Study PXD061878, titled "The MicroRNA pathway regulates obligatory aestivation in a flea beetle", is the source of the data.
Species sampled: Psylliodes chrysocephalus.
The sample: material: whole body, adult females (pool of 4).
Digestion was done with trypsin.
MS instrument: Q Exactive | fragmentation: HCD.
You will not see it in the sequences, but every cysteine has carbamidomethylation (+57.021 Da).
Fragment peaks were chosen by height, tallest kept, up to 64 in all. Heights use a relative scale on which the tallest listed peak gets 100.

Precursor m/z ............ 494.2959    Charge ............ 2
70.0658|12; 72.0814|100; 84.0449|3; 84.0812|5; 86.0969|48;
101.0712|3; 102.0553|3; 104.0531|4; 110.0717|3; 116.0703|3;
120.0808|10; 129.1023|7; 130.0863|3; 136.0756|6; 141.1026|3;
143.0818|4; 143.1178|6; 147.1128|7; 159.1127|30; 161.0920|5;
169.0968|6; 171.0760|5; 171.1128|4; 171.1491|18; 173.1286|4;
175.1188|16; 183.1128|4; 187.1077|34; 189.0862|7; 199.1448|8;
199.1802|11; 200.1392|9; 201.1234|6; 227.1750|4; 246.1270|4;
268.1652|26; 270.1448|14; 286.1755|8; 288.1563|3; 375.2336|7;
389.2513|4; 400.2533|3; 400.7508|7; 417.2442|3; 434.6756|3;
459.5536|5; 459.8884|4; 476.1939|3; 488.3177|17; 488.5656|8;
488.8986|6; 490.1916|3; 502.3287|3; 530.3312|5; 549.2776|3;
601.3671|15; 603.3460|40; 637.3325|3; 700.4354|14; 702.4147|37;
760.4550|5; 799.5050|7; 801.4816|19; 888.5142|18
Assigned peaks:
175.12  y_1
417.24  y_3
530.33  y_4
601.37  y_5
700.44  y_6
799.51  y_7
400.25  y_7(2+)
189.09  b_2
288.16  b_3
171.08  b_2-H2O
270.14  b_3-H2O
161.09  a_2
72.08  immonium V
84.04  immonium E-H2O
86.10  immonium L/I
102.06  immonium E
Candidate sequences:
  STVVALLER (prob. 0.99)
PTMs: none
Chemical formula: C43H78N12O14
Calculated monoisotopic mass: 986.5760 Da
Intensity explained: 36%
Bond coverage: 6 of 8
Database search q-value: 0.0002
Precursor neutral mass: 986.577 Da
Stretches of unproven order: S1-T2, L7-E8